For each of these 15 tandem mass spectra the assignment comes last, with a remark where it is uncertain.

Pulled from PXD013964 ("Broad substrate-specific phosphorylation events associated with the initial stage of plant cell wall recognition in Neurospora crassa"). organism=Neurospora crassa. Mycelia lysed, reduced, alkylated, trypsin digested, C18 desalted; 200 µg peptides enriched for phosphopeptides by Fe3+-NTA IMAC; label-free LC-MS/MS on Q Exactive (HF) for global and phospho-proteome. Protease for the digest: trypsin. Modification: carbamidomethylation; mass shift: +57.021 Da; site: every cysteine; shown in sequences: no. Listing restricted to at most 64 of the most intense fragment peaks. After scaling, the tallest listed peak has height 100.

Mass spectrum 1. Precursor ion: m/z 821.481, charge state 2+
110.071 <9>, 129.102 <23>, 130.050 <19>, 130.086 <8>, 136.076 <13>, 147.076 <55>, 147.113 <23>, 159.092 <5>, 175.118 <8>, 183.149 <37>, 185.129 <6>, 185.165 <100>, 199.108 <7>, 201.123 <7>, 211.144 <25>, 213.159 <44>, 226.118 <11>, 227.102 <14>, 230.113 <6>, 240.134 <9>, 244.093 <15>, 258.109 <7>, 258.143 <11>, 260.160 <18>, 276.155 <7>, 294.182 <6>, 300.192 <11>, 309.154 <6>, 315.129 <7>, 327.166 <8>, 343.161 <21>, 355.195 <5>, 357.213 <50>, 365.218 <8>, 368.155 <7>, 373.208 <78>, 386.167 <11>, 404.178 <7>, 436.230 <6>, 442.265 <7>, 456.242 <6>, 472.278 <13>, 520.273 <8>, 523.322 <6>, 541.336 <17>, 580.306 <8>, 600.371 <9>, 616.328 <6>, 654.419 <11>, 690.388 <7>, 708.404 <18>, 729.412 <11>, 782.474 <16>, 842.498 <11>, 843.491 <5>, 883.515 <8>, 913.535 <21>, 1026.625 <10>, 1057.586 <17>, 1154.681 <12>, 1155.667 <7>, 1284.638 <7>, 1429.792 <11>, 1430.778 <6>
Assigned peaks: a2 = 185.165, y3 = 373.208, internal-EKV = 357.213, b2 = 213.159, y1-H2O = 129.102, y1 = 147.113, b10 = 913.535, internal-PE = 227.102, y4 = 472.278, y11 = 1154.681, y2-H2O = 258.143, y14 = 1429.792, y7 = 842.498, b3 = 300.192, b8 = 729.412, y9 = 1026.625, y5 = 600.371, y1-NH3 = 130.086, internal-ALEK = 442.265, y2 = 276.155, internal-IS = 201.123, internal-PE-CO = 199.108, internal-TGA = 230.113, internal-AI = 185.129, b7 = 616.328, y3-H2O = 355.195
Ranked matches:
  VISSTGAIALEKVPEK (good)

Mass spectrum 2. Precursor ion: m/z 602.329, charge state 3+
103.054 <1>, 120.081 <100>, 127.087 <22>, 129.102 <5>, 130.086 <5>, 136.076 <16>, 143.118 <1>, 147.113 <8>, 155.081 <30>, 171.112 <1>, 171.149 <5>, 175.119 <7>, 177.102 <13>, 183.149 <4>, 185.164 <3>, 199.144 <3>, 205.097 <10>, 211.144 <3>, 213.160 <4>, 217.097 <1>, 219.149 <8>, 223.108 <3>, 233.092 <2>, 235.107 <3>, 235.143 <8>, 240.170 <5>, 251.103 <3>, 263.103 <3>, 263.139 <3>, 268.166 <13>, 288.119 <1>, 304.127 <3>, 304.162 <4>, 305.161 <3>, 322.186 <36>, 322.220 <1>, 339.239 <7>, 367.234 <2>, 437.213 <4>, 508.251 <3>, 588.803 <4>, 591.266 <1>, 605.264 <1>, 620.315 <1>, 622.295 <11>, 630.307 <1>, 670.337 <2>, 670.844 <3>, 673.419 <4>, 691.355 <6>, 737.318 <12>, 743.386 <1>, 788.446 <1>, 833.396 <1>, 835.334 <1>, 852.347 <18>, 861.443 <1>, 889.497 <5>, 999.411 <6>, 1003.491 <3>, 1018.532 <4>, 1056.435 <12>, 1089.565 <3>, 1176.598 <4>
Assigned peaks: b2 = 155.081, a2 = 127.087, Y immonium = 136.076, b3 = 268.166, y1 = 147.113, a4 = 339.239, y1-H2O = 129.102, a3 = 240.170, y1-NH3 = 130.086, y8 = 889.497, y11 = 1176.598, y6 = 673.419, y9 = 1018.532, y11^2 = 588.803, y10 = 1089.565, y12^2 = 670.337, b4 = 367.234, y7 = 788.446, internal-SAE = 288.119
Ranked matches:
  GPLVVYSAETDGKDLIK (firm)

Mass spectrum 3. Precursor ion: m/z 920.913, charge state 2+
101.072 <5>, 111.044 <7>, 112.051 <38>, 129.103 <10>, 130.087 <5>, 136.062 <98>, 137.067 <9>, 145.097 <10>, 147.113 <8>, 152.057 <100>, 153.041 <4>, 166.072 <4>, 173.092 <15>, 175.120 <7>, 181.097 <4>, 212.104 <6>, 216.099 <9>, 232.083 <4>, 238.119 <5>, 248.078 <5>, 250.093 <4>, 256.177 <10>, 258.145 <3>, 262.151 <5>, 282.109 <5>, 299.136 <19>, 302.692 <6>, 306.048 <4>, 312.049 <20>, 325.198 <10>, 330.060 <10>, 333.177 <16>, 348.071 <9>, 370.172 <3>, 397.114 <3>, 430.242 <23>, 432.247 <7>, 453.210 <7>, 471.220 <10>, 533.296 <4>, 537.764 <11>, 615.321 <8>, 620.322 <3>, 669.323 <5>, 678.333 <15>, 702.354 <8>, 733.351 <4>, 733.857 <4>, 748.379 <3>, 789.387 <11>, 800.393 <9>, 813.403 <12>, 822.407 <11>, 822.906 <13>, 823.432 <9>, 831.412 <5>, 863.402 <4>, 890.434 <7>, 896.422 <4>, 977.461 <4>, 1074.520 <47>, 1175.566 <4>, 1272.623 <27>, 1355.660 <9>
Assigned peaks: y12 = 1074.520, y14 = 1272.623, y4 = 430.242, b2 = 173.092, y15-H3PO4^2 = 678.333, y9 = 789.387, y12^2 = 537.764, b5-H3PO4 = 471.220, a2 = 145.097, y15-H3PO4 = 1355.660, y8 = 702.354, y7 = 615.321, y1 = 175.120, y10 = 890.434, Q immonium = 101.072, b7-H3PO4 = 669.323, y2 = 262.151, y13 = 1175.566, y11 = 977.461, b4-H2O = 370.172, internal-SQT[Phospho] = 397.114
Ranked matches:
  TASQT[Phospho]PTPSTSSGGAPASR (good)

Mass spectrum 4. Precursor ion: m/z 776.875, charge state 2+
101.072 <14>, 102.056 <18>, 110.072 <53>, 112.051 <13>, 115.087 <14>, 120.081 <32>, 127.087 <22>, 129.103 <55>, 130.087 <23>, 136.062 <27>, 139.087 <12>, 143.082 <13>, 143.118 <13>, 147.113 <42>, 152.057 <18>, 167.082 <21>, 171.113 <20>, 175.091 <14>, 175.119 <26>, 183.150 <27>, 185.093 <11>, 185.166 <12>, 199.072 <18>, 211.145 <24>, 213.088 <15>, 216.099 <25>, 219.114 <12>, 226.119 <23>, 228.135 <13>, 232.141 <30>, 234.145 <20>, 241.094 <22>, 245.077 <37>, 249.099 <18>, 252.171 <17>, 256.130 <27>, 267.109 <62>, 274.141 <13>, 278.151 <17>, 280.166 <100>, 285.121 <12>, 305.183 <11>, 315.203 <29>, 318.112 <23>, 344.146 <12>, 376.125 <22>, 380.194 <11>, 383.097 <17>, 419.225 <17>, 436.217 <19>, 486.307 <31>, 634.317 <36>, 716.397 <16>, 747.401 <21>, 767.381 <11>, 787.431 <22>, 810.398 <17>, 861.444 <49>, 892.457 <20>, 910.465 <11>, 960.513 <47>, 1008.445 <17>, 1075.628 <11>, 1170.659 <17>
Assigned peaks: y1-H2O = 129.103, y8 = 861.444, y9 = 960.513, y1 = 147.113, y6 = 634.317, b2 = 216.099, y1-NH3 = 130.087, y7 = 747.401, y2 = 234.145, b2-NH3 = 199.072, y4 = 419.225, y11 = 1170.659, b3 = 383.097, Q immonium = 101.072, b3-H3PO4 = 285.121, y3 = 305.183
Ranked matches:
  NTS[Phospho]PLVNLSQNASK (firm)

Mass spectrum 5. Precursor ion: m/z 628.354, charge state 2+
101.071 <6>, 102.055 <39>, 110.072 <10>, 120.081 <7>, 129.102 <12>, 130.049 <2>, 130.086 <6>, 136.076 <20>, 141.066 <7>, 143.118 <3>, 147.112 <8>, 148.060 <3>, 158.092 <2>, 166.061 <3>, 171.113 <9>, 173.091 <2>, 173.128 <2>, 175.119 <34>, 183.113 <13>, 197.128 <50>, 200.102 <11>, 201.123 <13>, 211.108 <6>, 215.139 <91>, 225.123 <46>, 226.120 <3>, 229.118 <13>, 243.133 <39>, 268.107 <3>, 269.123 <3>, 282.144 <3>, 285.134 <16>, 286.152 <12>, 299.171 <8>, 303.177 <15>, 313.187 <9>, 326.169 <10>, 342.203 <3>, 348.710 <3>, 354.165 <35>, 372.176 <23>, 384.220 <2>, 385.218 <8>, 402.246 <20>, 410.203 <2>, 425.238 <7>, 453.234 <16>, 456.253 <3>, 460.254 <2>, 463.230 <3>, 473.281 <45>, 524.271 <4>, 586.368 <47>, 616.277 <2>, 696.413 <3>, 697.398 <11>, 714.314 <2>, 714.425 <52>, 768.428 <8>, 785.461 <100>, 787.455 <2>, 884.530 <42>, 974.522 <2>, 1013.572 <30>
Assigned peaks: y7 = 785.461, a2 = 215.139, y6 = 714.425, y5 = 586.368, b2-H2O = 225.123, y4 = 473.281, y8 = 884.530, b2 = 243.133, a1 = 102.055, b3-H2O = 354.165, y1 = 175.119, y9 = 1013.572, b3 = 372.176, y3 = 402.246, b4-H2O = 453.234, y2 = 303.177, internal-EV-CO = 201.123, internal-EV = 229.118, y2-NH3 = 286.152, internal-AQ = 200.102, y6-NH3 = 697.398, internal-AQL = 313.187, internal-VA = 171.113, y7-NH3 = 768.428, internal-VAQ = 299.171, y3-NH3 = 385.218, Q immonium = 101.071, internal-EV-H2O = 211.108, b5-H2O = 524.271, internal-LEV = 342.203, internal-VA-CO = 143.118, y4-NH3 = 456.253, y1-NH3 = 158.092
Ranked matches:
  ELEVAQLAVQR (firm)

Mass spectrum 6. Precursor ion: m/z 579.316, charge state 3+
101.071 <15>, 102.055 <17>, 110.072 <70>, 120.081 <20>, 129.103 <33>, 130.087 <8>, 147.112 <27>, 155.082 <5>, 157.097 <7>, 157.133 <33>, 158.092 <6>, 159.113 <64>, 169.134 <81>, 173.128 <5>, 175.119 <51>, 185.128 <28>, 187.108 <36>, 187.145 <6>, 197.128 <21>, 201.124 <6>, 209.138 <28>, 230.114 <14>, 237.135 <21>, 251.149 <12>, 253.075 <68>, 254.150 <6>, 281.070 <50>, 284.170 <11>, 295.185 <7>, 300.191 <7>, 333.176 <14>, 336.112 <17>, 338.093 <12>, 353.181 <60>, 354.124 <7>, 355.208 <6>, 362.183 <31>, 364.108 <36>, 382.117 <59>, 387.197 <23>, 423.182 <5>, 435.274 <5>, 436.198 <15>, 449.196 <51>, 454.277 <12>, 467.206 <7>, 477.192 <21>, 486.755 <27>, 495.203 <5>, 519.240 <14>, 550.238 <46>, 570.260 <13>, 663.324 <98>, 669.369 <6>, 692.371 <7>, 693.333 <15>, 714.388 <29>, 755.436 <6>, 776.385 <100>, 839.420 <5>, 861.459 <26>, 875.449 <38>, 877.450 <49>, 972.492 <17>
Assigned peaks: H immonium = 110.072, y1-H2O = 129.103, y1 = 147.112, E immonium = 102.055, b2 = 251.149, y4 = 454.277, y2 = 284.170, y1-NH3 = 130.087, b7-H2O = 692.371, y7 = 755.436, y3 = 355.208, b4 = 435.274, b8 = 839.420
Ranked matches:
  HLLASTSEAATTVVAHK (good)

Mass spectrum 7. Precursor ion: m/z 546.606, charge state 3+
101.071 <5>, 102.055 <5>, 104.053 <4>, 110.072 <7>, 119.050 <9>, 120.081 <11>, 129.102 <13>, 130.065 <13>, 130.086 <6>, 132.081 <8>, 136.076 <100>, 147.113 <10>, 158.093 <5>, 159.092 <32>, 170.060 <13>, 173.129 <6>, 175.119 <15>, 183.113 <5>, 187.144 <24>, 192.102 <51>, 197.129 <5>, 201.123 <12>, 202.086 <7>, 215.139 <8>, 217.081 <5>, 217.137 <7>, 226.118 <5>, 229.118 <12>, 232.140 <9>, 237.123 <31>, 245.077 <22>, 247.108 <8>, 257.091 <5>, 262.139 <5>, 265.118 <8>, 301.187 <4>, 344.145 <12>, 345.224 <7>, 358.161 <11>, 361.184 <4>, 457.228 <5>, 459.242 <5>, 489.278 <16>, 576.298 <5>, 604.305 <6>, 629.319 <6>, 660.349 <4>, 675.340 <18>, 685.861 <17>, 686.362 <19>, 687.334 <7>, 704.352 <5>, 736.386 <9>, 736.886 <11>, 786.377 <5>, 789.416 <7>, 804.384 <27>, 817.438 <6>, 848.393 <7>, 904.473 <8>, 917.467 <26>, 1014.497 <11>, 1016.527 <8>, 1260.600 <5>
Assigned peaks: Y immonium = 136.076, a2 = 237.123, y7 = 804.384, y8 = 917.467, y6 = 675.340, y4 = 489.278, y1 = 175.119, internal-DEV = 344.145, internal-IDE = 358.161, y2 = 232.140, b2 = 265.118, y9 = 1016.527, b2-H2O = 247.108, y5 = 604.305, y8^2 = 459.242, y1-NH3 = 158.093, y11 = 1260.600, E immonium = 102.055, internal-IDEV = 457.228, y7-H2O = 786.377, y3 = 361.184
Ranked matches:
  YTIDEVIEADKEGR (firm)

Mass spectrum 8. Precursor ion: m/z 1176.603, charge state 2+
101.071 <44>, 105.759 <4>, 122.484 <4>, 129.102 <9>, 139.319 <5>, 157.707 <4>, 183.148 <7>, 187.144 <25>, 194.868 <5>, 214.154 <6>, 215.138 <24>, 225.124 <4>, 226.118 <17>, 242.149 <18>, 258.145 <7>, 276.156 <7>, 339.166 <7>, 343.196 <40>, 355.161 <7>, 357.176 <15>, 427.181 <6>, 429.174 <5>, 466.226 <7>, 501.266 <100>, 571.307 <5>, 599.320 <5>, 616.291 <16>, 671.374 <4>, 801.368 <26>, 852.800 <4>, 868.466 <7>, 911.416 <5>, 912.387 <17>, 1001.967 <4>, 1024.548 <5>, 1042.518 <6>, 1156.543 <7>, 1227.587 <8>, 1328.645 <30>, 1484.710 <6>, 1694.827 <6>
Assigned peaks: y4 = 501.266, Q immonium = 101.071, b3 = 343.196, y12 = 1328.645, y7 = 801.368, a2 = 187.144, b2 = 215.138, internal-LQ = 242.149, internal-PQ = 226.118, y5 = 616.291, internal-QLD = 357.176, y1-H2O = 129.102, y11 = 1227.587, internal-PQE = 355.161, y2-H2O = 258.145, y10 = 1156.543, y2 = 276.156, b8 = 868.466, y14 = 1484.710, y9 = 1042.518, internal-LQ-CO = 214.154, y8-H2O = 911.416, b5 = 571.307, b10 = 1024.548, internal-QGQD = 429.174
Ranked matches:
  TLQLDSPIGVTANIQGQDPQEK (firm)

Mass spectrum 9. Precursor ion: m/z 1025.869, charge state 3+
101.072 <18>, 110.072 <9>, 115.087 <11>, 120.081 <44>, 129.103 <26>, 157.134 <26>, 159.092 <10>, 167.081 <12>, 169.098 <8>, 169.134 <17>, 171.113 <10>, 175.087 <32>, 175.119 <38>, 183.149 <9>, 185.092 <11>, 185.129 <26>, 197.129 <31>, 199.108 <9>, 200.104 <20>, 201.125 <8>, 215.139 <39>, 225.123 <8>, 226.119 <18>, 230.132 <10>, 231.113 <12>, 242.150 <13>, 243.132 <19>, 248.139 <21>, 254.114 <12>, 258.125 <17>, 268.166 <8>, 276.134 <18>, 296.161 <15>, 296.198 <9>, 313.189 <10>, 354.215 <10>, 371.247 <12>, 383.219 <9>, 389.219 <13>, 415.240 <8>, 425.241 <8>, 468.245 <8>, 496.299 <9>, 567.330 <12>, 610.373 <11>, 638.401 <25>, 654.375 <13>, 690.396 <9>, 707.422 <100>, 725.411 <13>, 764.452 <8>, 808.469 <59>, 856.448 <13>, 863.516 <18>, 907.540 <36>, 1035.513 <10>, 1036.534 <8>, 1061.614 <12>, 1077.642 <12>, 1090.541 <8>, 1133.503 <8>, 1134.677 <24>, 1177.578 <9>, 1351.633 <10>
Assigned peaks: y6 = 707.422, y7 = 808.469, y1 = 175.119, y8 = 907.540, y11 = 1134.677, Q immonium = 101.072, internal-TPP = 296.161, y21-NH3^2 = 1061.614, y10 = 1077.642, y5 = 610.373, y6^2 = 354.215, b11-H3PO4 = 1035.513, y6-NH3 = 690.396, internal-PVV = 296.198, internal-PVVE = 425.241, b11 = 1133.503, internal-PVPSS = 468.245
Ranked matches:
  GSTSS[Phospho]PRPSPVPSSPVVELGGLVTPPPQIR (tentative)
  GSTSSPRPS[Phospho]PVPSSPVVELGGLVTPPPQIR (speculative)
  GSTS[Phospho]SPRPSPVPSSPVVELGGLVTPPPQIR (speculative)
  GS[Phospho]TSSPRPSPVPSSPVVELGGLVTPPPQIR (speculative)

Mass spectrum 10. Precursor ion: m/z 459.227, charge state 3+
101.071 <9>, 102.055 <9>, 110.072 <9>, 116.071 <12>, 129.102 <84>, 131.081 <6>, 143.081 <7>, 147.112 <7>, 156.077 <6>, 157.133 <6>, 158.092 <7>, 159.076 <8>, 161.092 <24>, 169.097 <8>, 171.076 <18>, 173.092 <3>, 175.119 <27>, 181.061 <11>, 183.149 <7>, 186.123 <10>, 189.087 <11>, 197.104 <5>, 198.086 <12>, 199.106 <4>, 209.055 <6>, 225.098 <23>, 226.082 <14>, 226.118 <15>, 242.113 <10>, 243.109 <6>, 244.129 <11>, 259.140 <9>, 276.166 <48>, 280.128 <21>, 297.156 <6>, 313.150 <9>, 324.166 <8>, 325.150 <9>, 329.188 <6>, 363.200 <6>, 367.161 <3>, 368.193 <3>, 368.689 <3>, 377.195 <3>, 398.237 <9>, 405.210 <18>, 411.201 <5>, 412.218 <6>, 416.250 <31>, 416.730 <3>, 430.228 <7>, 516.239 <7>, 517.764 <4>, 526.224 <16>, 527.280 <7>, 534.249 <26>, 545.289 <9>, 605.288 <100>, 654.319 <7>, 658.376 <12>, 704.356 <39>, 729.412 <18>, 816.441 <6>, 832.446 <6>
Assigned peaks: y5 = 605.288, y2 = 276.166, y6 = 704.356, y1 = 175.119, y4 = 534.249, b2-H2O = 225.098, y3 = 405.210, b5-H2O = 526.224, b2-NH3 = 226.082, internal-DK = 244.129, a1 = 101.071, b3-NH3 = 325.150, E immonium = 102.055, y2-NH3 = 259.140, b3-H2O = 324.166, y1-NH3 = 158.092, y4-H2O = 516.239, internal-VSDK = 430.228, b6-H2O = 654.319, y7 = 832.446, b2 = 243.109, b4-H2O = 411.201, y9^2 = 517.764, b7-H2O^2 = 377.195, y7^2 = 416.730
Ranked matches:
  QNVSDKVAEETR (good)

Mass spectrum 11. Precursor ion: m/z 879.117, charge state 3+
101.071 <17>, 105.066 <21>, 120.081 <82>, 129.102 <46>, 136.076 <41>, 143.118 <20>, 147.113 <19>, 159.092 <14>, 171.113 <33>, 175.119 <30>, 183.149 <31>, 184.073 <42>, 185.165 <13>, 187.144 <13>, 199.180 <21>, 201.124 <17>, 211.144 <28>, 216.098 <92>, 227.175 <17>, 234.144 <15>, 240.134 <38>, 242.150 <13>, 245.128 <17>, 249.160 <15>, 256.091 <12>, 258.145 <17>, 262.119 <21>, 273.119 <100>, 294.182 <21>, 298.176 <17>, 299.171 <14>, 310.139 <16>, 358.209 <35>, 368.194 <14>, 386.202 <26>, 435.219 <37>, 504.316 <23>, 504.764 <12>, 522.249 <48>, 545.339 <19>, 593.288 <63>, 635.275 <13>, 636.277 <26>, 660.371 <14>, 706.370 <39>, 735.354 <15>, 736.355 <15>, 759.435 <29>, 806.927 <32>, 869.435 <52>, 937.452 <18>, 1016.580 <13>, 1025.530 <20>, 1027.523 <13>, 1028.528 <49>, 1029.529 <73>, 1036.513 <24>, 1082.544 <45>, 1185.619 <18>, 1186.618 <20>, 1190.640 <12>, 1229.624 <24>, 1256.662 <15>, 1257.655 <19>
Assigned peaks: internal-ASGG = 273.119, internal-ASG = 216.098, F immonium = 120.081, y7 = 593.288, y9 = 869.435, y6 = 522.249, y1-H2O = 129.102, y12 = 1082.544, Y immonium = 136.076, y8 = 706.370, b3-H2O = 240.134, y5 = 435.219, a4 = 358.209, b2 = 171.113, b4 = 386.202, b10 = 1036.513, y13 = 1229.624, internal-FGG = 262.119, y11 = 1025.530, a2 = 143.118, y1 = 147.113, b9 = 937.452, b3 = 258.145, Q immonium = 101.071, y2 = 234.144, b4-H2O = 368.194
Ranked matches:
  VASQYLAM[Oxidation]GVLGSLFGGVYLASGGSSK (firm)

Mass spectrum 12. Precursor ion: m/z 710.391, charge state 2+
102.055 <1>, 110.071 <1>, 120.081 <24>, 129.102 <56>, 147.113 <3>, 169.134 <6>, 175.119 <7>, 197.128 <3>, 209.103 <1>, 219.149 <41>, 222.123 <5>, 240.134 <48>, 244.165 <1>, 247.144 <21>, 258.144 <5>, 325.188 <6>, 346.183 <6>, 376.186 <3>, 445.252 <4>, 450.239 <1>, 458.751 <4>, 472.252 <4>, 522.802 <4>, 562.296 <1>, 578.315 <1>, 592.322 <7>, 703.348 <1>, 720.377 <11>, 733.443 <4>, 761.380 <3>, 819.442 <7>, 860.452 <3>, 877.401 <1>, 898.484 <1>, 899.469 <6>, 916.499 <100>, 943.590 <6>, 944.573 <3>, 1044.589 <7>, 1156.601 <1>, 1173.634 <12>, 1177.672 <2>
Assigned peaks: y8 = 916.499, internal-EK-H2O = 240.134, a2 = 219.149, F immonium = 120.081, b2 = 247.144, y10 = 1173.634, y6 = 720.377, y9 = 1044.589, y1 = 175.119, y7 = 819.442, y5 = 592.322, internal-PVQ = 325.188, y8-NH3 = 899.469, y3 = 346.183, internal-PV-CO = 169.134, internal-EK = 258.144, y9^2 = 522.802, internal-PVQF = 472.252, y8^2 = 458.751, y4 = 445.252, internal-PV = 197.128, b3 = 376.186, y10-NH3 = 1156.601, y6-NH3 = 703.348, E immonium = 102.055, y10-H2O^2 = 578.315, y8-NH3^2 = 450.239
Ranked matches:
  FVEKPVQFVGNR (firm)

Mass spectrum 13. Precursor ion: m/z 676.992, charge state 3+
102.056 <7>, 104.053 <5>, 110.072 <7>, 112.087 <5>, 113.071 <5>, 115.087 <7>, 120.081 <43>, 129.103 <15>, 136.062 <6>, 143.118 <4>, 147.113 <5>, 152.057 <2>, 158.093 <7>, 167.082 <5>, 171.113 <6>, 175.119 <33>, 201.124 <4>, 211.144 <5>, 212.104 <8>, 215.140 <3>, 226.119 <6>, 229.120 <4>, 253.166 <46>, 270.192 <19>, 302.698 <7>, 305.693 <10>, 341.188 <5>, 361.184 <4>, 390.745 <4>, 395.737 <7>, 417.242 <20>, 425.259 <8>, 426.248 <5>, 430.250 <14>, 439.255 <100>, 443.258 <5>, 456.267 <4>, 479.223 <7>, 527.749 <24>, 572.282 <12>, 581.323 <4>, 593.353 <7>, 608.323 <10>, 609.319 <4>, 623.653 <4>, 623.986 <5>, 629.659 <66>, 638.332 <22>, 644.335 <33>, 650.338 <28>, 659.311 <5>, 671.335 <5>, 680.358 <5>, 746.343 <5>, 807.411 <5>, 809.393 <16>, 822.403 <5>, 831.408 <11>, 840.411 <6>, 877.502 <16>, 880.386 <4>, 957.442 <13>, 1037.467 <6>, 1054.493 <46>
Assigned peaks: b8-H3PO4^2 = 439.255, y10 = 1054.493, b2-NH3 = 253.166, parent-H3PO4^3 = 644.335, y1 = 175.119, y10^2 = 527.749, b2 = 270.192, b8-H3PO4 = 877.502, y9 = 957.442, y5 = 572.282, y16-H3PO4^2 = 831.408, b5^2 = 305.693, internal-PN = 212.104, y9^2 = 479.223, E immonium = 102.056, y1-NH3 = 158.093, b5-NH3 = 593.353, b7-H2O^2 = 395.737, y10-NH3 = 1037.467, y7 = 746.343, R-NH3 immonium = 112.087, y6 = 659.311, b13-H3PO4^2 = 680.358, y3 = 361.184, y16^2 = 880.386
Ranked matches:
  LRPSRPTS[Phospho]PPNSSPNGER (fair)
  LRPSRPT[Phospho]SPPNSSPNGER (speculative)

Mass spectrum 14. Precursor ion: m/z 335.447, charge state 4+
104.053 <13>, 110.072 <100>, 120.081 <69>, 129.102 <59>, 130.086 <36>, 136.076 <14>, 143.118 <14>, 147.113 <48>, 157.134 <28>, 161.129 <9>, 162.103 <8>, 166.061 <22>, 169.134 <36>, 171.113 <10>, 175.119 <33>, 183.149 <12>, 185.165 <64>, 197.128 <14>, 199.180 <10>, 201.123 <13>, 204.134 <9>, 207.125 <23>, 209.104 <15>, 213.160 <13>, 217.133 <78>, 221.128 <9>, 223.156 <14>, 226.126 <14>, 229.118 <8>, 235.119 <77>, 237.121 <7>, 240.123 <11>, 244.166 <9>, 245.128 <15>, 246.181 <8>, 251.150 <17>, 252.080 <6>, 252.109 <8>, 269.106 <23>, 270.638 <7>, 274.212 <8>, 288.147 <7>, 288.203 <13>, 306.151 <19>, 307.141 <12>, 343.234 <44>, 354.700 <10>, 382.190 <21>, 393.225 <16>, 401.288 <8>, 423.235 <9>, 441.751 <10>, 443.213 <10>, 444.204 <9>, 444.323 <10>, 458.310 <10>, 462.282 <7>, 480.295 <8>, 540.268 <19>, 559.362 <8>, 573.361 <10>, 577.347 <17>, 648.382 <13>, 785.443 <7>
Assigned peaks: H immonium = 110.072, F immonium = 120.081, a2 = 185.165, y1-H2O = 129.102, y1 = 147.113, y3 = 343.234, y1-NH3 = 130.086, internal-FPH = 382.190, internal-PHAPH = 540.268, y5 = 577.347, y7^2 = 393.225, y6 = 648.382, b2 = 213.160, y8^2 = 441.751, internal-HAPH = 443.213, y2 = 246.181, y4 = 480.295, y4-H2O = 462.282, y7 = 785.443
Ranked matches:
  IVPFPHAPHPVK (firm)

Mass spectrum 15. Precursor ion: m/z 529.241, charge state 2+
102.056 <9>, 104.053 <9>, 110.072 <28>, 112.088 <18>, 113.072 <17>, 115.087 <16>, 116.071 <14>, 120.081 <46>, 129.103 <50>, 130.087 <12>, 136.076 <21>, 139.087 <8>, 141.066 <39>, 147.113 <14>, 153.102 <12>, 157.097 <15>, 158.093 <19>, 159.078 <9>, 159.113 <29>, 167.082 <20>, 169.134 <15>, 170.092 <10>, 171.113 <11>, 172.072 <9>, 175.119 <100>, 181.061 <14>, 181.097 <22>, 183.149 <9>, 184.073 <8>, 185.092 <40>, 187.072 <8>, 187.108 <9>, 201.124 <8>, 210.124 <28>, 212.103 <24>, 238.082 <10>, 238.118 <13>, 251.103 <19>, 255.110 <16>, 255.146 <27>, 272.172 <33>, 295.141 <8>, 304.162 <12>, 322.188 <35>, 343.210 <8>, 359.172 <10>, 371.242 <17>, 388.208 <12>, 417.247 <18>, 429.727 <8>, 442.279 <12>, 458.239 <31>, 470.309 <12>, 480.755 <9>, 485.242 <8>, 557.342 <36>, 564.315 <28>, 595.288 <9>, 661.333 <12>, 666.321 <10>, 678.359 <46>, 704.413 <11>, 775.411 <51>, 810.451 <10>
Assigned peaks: y1 = 175.119, y6 = 775.411, F immonium = 120.081, y5 = 678.359, b2-H3PO4 = 185.092, y4 = 564.315, y1-NH3 = 158.093, y3 = 417.247, R-NH3 immonium = 112.088, y5-NH3 = 661.333, y2 = 304.162, y6^2 = 388.208, internal-PNF = 359.172, E immonium = 102.056, y7-H3PO4^2 = 429.727
Ranked matches:
  TT[Phospho]PNFLER (firm)